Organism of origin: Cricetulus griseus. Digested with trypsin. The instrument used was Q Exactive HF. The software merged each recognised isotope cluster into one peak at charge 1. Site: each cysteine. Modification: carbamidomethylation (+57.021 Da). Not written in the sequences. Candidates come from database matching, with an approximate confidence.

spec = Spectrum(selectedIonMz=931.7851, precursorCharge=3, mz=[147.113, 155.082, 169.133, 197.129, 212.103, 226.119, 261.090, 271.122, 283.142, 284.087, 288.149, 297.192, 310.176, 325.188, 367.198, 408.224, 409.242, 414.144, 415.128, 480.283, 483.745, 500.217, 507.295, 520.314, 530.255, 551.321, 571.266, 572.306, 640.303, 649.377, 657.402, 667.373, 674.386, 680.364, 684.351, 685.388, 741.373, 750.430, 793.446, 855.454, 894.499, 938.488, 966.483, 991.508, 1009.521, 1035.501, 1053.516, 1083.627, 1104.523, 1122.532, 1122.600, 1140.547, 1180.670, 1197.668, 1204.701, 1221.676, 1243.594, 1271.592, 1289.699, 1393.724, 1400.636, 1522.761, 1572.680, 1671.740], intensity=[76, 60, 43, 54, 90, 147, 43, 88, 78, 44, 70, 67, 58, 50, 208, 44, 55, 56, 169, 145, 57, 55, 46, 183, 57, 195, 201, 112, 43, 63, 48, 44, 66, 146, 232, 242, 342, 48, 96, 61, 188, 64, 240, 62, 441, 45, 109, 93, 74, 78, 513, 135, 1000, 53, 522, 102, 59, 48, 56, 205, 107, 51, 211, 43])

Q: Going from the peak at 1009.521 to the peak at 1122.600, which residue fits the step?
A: The residue matching the gap of 113.079 is leucine or isoleucine (L/I), residue mass 113.084.

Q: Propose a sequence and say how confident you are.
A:
- MRGPELGPQSSMEGDVLDTLEALGYK (confidence 99%)

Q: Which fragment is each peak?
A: y1 (147.11), y2 (310.18), y3 (367.20), y4 (480.28), y5 (551.32), y6 (680.36), y7 (793.45), y8 (894.50), y9 (1009.52), y10 (1122.60), y11 (1221.68), y13 (1393.72), y14 (1522.76), b2 (288.15), b5 (571.27), b6 (684.35), b7 (741.37), b9 (966.48), b9^2 (483.75), b10 (1053.52), b11 (1140.55), b12 (1271.59), b13 (1400.64), b15 (1572.68), b16 (1671.74), y9-H2O (991.51), b2-NH3 (271.12), b10-H2O (1035.50), b11-H2O (1122.53), a9 (938.49), a12 (1243.59), internal GP (155.08), internal PQ (226.12), internal ME (261.09), internal GPQ (283.14)

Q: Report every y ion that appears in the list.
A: y1, y2, y3, y4, y5, y6, y7, y8, y9, y10, y11, y13 and y14.

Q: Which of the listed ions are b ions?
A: b2, b5, b6, b7, b9, b10, b11, b12, b13, b15 and b16.